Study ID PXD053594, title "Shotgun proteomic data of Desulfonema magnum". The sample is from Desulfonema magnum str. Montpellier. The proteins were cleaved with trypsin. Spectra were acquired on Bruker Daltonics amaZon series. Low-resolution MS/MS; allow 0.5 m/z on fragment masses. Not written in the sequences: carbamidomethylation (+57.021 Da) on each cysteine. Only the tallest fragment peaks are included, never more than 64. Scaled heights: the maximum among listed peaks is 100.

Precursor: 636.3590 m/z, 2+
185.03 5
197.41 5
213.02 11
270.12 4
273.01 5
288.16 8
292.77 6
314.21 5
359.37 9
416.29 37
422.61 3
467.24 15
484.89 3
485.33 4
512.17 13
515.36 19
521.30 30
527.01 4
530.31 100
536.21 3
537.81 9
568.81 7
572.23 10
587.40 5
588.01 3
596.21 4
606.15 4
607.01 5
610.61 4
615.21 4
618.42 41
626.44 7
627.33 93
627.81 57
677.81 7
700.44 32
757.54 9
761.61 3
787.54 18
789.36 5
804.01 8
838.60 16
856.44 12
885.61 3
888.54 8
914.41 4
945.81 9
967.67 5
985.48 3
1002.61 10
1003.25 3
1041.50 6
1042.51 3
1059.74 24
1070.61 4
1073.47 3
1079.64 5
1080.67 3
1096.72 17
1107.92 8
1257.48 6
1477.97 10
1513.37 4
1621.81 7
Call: VIGGGTSGQVGAIR (prob. 99%)
Modifications: none
Bond coverage: 10 of 13
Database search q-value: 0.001
Protein match: Small ribosomal subunit protein uS9 (rpsI, A0A975BVB0)
Protein positions: 68-81
Peak identities:
288.16 → y2
359.37 → y3
416.29 → y4
515.36 → y5
700.44 → y7
787.54 → y8
888.54 → y9
945.81 → y10
1002.61 → y11
1059.74 → y12
530.31 → y12^2
213.02 → b2
485.33 → b6
572.23 → b7
757.54 → b9
856.44 → b10
626.44 → y6-NH3
985.48 → y11-NH3
1041.50 → y12-H2O
521.30 → y12-H2O^2
467.24 → b6-H2O
838.60 → b10-H2O
967.67 → b12-NH3
1079.64 → b13-H2O
185.03 → a2
885.61 → a11
627.33 → prec-H2O^2